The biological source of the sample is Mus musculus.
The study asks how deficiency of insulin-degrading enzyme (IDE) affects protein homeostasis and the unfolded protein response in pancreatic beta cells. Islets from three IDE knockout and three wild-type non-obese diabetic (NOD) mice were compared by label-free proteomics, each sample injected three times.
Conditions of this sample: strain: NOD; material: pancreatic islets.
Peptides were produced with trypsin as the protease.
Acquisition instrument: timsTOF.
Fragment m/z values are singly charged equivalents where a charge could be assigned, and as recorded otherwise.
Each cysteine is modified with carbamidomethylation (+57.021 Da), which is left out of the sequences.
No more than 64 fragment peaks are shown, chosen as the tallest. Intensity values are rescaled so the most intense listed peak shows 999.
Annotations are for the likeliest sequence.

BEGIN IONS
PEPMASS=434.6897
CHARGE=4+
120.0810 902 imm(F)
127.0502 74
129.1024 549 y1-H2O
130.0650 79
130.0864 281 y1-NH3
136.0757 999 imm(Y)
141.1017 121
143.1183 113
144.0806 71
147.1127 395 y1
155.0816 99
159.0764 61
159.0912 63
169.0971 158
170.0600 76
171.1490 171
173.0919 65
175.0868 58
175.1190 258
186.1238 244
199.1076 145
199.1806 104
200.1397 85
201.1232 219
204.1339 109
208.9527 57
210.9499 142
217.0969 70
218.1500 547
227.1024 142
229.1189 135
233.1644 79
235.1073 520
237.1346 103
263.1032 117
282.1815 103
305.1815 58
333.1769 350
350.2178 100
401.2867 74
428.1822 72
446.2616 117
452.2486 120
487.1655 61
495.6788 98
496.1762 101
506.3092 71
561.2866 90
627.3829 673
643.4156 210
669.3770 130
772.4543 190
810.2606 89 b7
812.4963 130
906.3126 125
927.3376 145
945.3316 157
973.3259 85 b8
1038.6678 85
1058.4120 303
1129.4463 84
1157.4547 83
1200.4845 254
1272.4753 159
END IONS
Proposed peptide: DDGCQAYYLQGGFNK
ID confidence: 0.60
Competing matches: none of these [0.40]
Precursor neutral mass: 1734.730 Da